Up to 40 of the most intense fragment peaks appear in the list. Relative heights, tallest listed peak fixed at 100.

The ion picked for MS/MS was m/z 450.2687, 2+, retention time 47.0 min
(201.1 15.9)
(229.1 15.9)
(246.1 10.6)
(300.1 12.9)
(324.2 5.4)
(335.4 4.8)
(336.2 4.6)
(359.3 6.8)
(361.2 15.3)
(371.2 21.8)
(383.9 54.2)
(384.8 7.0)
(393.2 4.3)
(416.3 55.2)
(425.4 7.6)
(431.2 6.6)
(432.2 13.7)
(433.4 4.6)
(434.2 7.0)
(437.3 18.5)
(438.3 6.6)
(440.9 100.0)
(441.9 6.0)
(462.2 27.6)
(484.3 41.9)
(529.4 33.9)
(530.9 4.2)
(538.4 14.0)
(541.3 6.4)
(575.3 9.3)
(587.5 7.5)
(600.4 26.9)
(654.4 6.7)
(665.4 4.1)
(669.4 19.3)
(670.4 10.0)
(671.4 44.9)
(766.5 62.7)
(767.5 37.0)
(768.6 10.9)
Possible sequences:
#1 DLAALGIAR: 0.99
Matched intensity: 51%
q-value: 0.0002
Precursor neutral mass: 898.523 Da
Order not fixed by the main ion series: D1-L2, A8-R9
Interpreted peaks:
(201.1 15.9) a2
(229.1 15.9) b2
(246.1 10.6) y2
(300.1 12.9) b3
(324.2 5.4) unknown
(335.4 4.8) unknown
(336.2 4.6) unknown
(359.3 6.8) y3
(361.2 15.3) unknown
(371.2 21.8) b4
(383.9 54.2) unknown
(384.8 7.0) unknown
(393.2 4.3) unknown
(416.3 55.2) y4
(425.4 7.6) unknown
(431.2 6.6) unknown
(432.2 13.7) unknown
(433.4 4.6) unknown
(434.2 7.0) unknown
(437.3 18.5) unknown
(438.3 6.6) unknown
(440.9 100.0) precursor-H2O++
(441.9 6.0) unknown
(462.2 27.6) unknown
(484.3 41.9) b5
(529.4 33.9) y5
(530.9 4.2) unknown
(538.4 14.0) unknown
(541.3 6.4) b6
(575.3 9.3) unknown
(587.5 7.5) unknown
(600.4 26.9) y6
(654.4 6.7) unknown
(665.4 4.1) unknown
(669.4 19.3) unknown
(670.4 10.0) unknown
(671.4 44.9) y7
(766.5 62.7) unknown
(767.5 37.0) unknown
(768.6 10.9) unknown

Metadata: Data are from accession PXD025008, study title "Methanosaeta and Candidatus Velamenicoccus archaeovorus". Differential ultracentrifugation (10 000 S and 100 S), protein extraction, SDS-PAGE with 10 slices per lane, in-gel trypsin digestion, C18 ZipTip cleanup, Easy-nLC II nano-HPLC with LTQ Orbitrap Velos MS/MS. Sample details: run type: fraction series; organism: Methanosaeta and Candidatus Velamenicoccus archaeovorus (enrichment culture); material: cells; medium: methanogenic medium with limonene as carbon source; extract: 10 000 S pellet (10kS cells); fraction: gel slice 01. Protein digestion was performed with trypsin. Spectra were acquired by CID fragmentation; the instrument was LTQ Orbitrap Velos. Expect fragment mass errors of up to 0.5 m/z.